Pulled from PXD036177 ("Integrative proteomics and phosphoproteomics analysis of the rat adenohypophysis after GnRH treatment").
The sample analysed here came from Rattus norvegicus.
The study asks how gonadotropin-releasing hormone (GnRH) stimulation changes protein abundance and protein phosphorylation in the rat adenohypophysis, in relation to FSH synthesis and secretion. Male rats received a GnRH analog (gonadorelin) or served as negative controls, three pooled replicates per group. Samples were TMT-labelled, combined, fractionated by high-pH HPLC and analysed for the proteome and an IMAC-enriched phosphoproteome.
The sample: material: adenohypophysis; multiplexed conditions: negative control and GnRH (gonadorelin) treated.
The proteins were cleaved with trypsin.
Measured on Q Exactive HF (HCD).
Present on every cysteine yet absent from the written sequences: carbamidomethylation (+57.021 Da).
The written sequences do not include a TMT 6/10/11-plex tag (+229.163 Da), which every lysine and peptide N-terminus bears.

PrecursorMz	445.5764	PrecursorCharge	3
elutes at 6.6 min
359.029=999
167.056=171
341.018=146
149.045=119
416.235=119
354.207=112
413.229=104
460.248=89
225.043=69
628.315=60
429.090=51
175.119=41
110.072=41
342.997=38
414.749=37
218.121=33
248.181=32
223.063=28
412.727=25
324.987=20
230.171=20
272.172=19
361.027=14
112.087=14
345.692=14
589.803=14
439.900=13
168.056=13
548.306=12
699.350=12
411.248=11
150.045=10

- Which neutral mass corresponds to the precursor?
  Evaluating 3 × (m/z − 1.00728) gives 1333.707 Da.

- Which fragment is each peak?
  175.12 is y1 +R; 272.17 is y2 +P; 354.21 is y6++; 460.25 is y8++ +PD; 416.24 is b2 +AD; 628.32 is b4 +PD; 699.35 is b5 +A; 411.25 is y3-NH3; 548.31 is y4-NH3; 345.69 is y6-NH3++; 439.90 is p-NH3+++; 110.07 is H immonium; 112.09 is R-NH3 immonium; 230.17 is whole tag

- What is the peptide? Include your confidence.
  ADPDAAHRPR (0.99)

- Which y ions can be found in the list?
  y1, y2, y6 and y8.

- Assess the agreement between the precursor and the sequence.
  By calculation the m/z is 445.5757, which means an error of +1.5 ppm.

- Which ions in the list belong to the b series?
  b2, b4 and b5.

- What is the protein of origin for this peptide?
  RNA demethylase ALKBH5 (Alkbh5, D3ZKD3), residues 330 to 339.